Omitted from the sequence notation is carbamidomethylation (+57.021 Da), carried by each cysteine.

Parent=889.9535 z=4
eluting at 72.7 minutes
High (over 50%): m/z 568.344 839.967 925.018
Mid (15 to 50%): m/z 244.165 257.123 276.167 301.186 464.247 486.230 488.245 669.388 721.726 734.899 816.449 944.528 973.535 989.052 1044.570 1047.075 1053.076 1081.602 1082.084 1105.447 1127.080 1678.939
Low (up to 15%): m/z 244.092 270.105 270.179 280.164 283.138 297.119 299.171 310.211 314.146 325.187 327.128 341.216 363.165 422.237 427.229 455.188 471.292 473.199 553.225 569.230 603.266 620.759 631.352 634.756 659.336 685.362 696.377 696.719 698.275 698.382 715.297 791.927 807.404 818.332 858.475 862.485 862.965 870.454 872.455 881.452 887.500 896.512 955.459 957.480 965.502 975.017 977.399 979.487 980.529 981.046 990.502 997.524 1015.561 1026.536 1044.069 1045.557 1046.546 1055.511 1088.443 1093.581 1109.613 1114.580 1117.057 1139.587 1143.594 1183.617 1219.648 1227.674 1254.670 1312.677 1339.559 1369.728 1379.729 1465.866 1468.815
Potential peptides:
1. ESAGQNQFDQYAIQQGLPLVTFRPQYIYGPK (0.99)
Formula: C163H242N42O48 | Error: +1.7 ppm | Bond coverage: 16 of 30 | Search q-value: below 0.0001 | From protein: NAD-dependent epimerase/dehydratase domain-containing protein (PTTT1_LOCUS5212, A0A8J9S034) | Precursor neutral mass: 3555.785 Da | Order not shown by the fragments: E1-Q5, N6-Q7, F8-D9, Y11-A12, P18-L19, T21-R23, P24-I27, P30-K31
Peaks accounted for: y2 (244.165), y3 (301.186), y4 (464.247), y8 (965.502), y11 (1369.728), y11++ (685.362), y12 (1468.815), y12++ (734.899), y14 (1678.939), y14++ (839.967), y15++ (896.512), y16++ (925.018), y17++ (989.052), y18++ (1053.076), y19++ (1109.613), b5 (473.199), b7 (715.297), b9 (977.399), b10 (1105.447), b12 (1339.559), y15-H2O++ (887.500), y17-NH3++ (980.529), y18-H2O++ (1044.069), y18-NH3++ (1044.570), b3-H2O (270.105), b4-H2O (327.128), b5-H2O (455.188), b6-H2O (569.230), b7-NH3 (698.275), b10-NH3 (1088.443), int(DQ) (244.092), int(QQ) (257.123), int(QGL) (299.171), int(PLV) (310.211), int(QQG) (314.146), int(QYA) (363.165), int(IQQG) (427.229)

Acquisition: Sample organism: Phaeodactylum tricornutum. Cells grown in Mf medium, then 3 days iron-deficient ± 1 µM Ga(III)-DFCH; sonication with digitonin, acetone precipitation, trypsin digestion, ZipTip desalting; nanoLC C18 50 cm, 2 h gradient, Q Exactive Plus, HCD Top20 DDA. Sample details: material: cells. For digestion, trypsin was used. The spectra were recorded on Q Exactive Plus.